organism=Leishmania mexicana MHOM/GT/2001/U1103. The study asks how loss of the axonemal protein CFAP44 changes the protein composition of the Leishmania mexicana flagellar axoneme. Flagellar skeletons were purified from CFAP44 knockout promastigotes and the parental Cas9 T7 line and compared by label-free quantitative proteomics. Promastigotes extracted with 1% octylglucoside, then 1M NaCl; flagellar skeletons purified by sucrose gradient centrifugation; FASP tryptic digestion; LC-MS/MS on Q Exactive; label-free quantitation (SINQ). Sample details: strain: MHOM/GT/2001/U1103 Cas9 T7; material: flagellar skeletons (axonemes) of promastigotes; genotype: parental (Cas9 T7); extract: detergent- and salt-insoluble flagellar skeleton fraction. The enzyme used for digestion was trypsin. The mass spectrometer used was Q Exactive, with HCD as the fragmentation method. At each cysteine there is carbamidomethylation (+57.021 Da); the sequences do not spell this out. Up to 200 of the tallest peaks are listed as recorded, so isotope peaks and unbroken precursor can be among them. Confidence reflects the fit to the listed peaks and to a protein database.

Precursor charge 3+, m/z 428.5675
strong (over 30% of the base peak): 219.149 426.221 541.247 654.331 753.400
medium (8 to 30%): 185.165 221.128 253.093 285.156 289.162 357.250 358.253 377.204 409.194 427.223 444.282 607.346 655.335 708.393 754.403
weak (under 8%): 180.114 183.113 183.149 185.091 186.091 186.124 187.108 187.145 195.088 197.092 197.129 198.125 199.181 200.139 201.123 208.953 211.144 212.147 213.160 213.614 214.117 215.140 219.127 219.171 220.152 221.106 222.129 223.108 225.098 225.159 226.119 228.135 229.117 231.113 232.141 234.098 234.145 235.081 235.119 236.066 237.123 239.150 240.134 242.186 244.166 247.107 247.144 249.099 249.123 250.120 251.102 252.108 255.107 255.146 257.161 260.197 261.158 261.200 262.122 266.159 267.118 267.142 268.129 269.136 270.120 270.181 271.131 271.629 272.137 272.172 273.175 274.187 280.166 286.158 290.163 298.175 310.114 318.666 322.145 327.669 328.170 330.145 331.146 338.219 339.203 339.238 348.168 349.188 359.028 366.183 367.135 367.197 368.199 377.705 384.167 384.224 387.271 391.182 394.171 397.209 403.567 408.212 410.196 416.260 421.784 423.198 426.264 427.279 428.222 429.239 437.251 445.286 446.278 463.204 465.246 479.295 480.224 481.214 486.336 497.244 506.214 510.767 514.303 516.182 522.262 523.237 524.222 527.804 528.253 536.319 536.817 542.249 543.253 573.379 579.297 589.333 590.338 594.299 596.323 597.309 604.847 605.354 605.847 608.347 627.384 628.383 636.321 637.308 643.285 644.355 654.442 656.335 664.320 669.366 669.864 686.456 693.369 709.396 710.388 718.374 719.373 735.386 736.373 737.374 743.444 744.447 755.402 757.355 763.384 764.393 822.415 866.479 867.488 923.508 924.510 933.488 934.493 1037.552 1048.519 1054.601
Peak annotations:
232.141: y2
289.162: y3
426.221: y4
213.614: y4^2+
541.247: y5
271.131: y5^2+
654.331: y6
327.669: y6^2+
753.400: y7
377.204: y7^2+
866.479: y8
923.508: y9
1037.552: y10
247.144: b2
743.444: b7
408.212: y4-18
409.194: y4-17
523.237: y5-18
524.222: y5-17
262.122: y5-18^2+
636.321: y6-18
637.308: y6-17
318.666: y6-18^2+
735.386: y7-18
736.373: y7-17
510.767: y10-17^2+
219.149: a2
185.165: IV-28 internal
186.124: VN-28 internal
195.088: HG internal
201.123: LD-28 internal
213.160: IV internal
214.117: VN internal
225.098: DH-28 internal
229.117: LD internal
252.108: HGG internal
253.093: DH internal
270.181: GIV internal
285.156: NGI internal
310.114: DHG internal
367.135: DHGG internal
384.224: VNGI internal
423.198: LDHG internal
465.246: VLDH internal
220.152: a2 iso1
271.629: y5^2+ iso1
286.158: NGI internal iso1
290.163: y3 iso1
328.170: y6^2+ iso1
377.705: y7^2+ iso1
410.196: y4-17 iso1
427.223: y4 iso1
542.249: y5 iso1
543.253: y5 iso2
655.335: y6 iso1
656.335: y6 iso2
737.374: y7-17 iso1
744.447: b7 iso1
754.403: y7 iso1
755.402: y7 iso2
867.488: y8 iso1
924.510: y9 iso1
Putative peptide: FVNGIVLDHGGR - secure, 99%
Mods: none; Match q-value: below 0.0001; Protein match: Chaperonin TCP20 (LMXM_13_1660, E9APJ0); Species: Leishmania mexicana